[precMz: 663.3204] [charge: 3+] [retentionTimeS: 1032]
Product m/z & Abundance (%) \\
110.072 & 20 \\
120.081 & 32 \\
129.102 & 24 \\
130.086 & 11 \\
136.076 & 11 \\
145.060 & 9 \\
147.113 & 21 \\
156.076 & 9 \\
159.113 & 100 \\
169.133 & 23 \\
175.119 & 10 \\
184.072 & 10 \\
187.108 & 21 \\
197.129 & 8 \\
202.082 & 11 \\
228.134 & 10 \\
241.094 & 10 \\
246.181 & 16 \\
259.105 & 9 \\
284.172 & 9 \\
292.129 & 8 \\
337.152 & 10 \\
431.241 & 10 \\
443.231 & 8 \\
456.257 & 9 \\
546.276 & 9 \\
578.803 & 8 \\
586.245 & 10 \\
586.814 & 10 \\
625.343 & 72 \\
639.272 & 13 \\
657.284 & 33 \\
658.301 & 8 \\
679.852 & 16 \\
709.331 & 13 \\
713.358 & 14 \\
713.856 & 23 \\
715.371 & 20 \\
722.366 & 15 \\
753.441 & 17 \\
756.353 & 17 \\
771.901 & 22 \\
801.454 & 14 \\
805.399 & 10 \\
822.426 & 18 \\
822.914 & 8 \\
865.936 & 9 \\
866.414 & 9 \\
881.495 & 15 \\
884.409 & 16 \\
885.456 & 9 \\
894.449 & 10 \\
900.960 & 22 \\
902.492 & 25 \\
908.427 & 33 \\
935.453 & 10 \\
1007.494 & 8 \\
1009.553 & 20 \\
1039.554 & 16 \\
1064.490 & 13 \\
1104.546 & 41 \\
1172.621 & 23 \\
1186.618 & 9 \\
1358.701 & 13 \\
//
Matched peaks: 147.113: y(1) +K, 284.172: y(2) +H, 431.241: y(3) +F, 709.331: y(5) +YD, 908.427: y(7) +AQ, 1007.494: y(8) +V, 1104.546: y(9) +P, 586.245: b(6), 657.284: b(7) +A, 756.353: b(8) +V, 884.409: b(9) +Q, 129.102: y(1)-H2O, 130.086: y(1)-NH3, 639.272: b(7)-H2O, 110.072: imm H, 120.081: imm F, 136.076: imm Y
Hits:
- TPSNADAVQPVAQYDFHK | 0.99
Mods: none
Calculated mass: 1986.9436 Da
Share of listed intensity explained: 29%
Backbone bonds with an ion: 10 of 17
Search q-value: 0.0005
Protein: Ribosome assembly protein RRB1 (RRB1, Q04225)
Position in protein: 400-417
Organism: Saccharomyces cerevisiae
Peptide ends: one end was not made by the enzyme
Order not shown by the fragments: T1-D6, A12-Q13, Y14-D15

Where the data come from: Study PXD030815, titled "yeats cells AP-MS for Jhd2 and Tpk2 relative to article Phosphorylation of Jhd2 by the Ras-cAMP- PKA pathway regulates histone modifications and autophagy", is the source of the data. Organism of origin: Saccharomyces cerevisiae. Conditions of this sample: material: affinity-purified protein complexes from cell lysate; medium: YPD rich medium; time: grown to OD600 1.0; extract: anti-FLAG or IgG bead affinity purification, on-bead trypsin digest. Digestion was done with trypsin. MS instrument: Q Exactive HF | fragmentation: HCD.